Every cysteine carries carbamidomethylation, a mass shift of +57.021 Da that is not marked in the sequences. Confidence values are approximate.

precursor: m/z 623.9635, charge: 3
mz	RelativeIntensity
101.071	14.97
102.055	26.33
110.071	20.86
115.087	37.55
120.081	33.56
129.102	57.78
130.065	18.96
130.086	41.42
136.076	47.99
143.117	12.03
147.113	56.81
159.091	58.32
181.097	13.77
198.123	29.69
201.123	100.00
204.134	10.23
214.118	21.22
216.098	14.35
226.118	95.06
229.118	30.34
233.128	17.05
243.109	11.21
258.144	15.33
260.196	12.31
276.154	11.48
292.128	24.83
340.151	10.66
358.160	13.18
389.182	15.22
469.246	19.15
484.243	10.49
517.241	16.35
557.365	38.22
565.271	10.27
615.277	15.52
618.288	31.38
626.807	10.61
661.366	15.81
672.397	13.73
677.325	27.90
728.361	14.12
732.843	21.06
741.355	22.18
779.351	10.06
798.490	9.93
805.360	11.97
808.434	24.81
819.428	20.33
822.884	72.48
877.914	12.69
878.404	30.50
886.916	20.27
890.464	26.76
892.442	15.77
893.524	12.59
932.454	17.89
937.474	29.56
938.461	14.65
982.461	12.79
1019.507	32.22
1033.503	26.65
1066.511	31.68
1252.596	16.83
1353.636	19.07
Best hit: PQYQTWEEFSRAAEK [secure]
Elemental formula: C84H120N22O27; Mass error: -0.4 ppm; Matched intensity: 59%; Cleavages seen: 11 of 14; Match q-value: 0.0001; Protein match: Signal recognition particle 9 kDa protein (SRP9, P49458); Protein positions: 2-16; Observed mass: 1868.869 Da; Order not fixed by the main ion series: S10-A13
Fragment matches: 101.071 [imm(Q)], 102.055 [imm(E)], 120.081 [imm(F)], 129.102 [y1-H2O], 130.086 [y1-NH3], 136.076 [imm(Y)], 147.113 [y1], 159.091 [imm(W)], 198.123 [a2], 226.118 [b2], 258.144 [y2-H2O], 276.154 [y2], 292.128 [int(QY)], 389.182 [b3], 469.246 [y8++], 517.241 [b4], 618.288 [b5], 626.807 [y10++], 661.366 [y6], 677.325 [y11++], 732.843 [y12-NH3++], 741.355 [y12++], 808.434 [y7], 822.884 [y13++], 877.914 [y14-H2O++], 878.404 [y14-NH3++], 886.916 [y14++], 937.474 [y8], 1066.511 [y9], 1252.596 [y10], 1353.636 [y11]
Probably mixed in: DIEAM[Oxidation]DPSILK, 2+, precursor 624.31. Ions: 229.118 [b2], 260.196 [y2], 358.160 [b3], 557.365 [y5], 672.397 [y6], 819.428 [y7], 890.464 [y8], 1019.507 [y9]

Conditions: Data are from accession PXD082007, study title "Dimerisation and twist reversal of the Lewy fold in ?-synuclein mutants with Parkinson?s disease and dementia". Sample source (organism): Homo sapiens. The sample: material: brain; extract: sarkosyl-insoluble fraction; method: label-free LC-MS/MS, Q Exactive Plus. The enzyme used for digestion was trypsin. Fragmentation was done with HCD.